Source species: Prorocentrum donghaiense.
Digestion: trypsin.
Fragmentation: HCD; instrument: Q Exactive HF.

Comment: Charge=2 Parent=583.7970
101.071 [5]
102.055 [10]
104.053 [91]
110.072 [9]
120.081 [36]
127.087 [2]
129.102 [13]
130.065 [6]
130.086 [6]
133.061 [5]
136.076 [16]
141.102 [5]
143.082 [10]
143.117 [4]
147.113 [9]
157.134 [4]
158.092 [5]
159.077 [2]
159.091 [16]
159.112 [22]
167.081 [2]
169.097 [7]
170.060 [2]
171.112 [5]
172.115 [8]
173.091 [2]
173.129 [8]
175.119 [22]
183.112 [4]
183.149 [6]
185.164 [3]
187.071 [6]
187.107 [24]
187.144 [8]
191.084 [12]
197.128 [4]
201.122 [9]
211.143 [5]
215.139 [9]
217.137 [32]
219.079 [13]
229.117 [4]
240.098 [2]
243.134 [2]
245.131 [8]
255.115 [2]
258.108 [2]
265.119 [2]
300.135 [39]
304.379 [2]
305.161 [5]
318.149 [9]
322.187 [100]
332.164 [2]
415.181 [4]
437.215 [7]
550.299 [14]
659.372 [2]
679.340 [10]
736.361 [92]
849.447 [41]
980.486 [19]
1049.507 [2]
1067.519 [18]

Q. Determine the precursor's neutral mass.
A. That works out to 1165.579 Da: (m/z − 1.00728) × 2.

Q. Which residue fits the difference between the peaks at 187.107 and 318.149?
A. Gap of 131.042 observed, consistent with residue mass 131.040 for methionine (M).

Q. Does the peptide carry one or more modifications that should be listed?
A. No modifications to list.

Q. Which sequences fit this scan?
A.
1) VSMLGELDFR (high, 99%)

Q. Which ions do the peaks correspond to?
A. 175.119 y1, 322.187 y2, 437.215 y3, 550.299 y4, 679.340 y5, 736.361 y6, 849.447 y7, 980.486 y8, 1067.519 y9, 187.107 b2, 318.149 b3, 158.092 y1-NH3, 305.161 y2-NH3, 1049.507 y9-H2O, 169.097 b2-H2O, 300.135 b3-H2O, 159.112 a2, 143.117 internal LG-CO, 159.077 internal GE-CO, 171.112 internal LG, 187.071 internal GE, 191.084 internal SM-CO, 201.122 internal LD-CO, 215.139 internal EL-CO, 217.137 internal ML-CO, 219.079 internal SM, 229.117 internal LD, 243.134 internal EL, 245.131 internal ML, 332.164 internal SML, 415.181 internal GELD, 102.055 immonium E, 104.053 immonium M, 120.081 immonium F

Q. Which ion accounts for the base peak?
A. For m/z 322.187, the assignment is y2: the last 2 residues (FR), charge 1+.

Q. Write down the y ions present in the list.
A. y1, y2, y3, y4, y5, y6, y7, y8 and y9.

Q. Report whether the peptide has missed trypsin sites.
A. Zero missed sites.